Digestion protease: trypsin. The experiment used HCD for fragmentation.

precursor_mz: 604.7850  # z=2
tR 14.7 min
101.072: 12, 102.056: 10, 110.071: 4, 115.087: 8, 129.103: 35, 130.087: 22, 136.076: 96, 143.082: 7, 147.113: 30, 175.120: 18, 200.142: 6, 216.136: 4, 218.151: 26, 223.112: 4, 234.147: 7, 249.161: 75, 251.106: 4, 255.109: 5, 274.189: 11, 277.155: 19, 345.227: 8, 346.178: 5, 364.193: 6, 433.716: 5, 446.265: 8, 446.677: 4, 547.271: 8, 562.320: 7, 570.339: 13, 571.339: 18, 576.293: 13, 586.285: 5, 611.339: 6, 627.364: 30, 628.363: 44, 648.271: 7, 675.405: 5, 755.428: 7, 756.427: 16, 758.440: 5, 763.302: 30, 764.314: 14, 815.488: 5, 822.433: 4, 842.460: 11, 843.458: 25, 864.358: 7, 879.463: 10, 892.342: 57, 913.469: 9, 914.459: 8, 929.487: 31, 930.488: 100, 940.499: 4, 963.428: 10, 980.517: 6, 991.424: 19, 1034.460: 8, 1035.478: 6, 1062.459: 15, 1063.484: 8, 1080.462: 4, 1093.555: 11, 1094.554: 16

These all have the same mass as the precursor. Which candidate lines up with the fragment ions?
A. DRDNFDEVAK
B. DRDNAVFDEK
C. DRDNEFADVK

A (DRDNFDEVAK). b and y ions with a match: 10 for A, 3 for B and 3 for C.

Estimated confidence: almost certain
Peak identities: 102.056 (imm(E)), 129.103 (y1-18), 130.087 (y1-17), 147.113 (y1), 200.142 (y2-18), 218.151 (y2), 255.109 (b2-17), 446.265 (y4), 446.677 (b7^2+), 547.271 (y9^2+), 648.271 (b5), 763.302 (b6), 892.342 (b7), 991.424 (b8), 1034.460 (a9), 1062.459 (b9)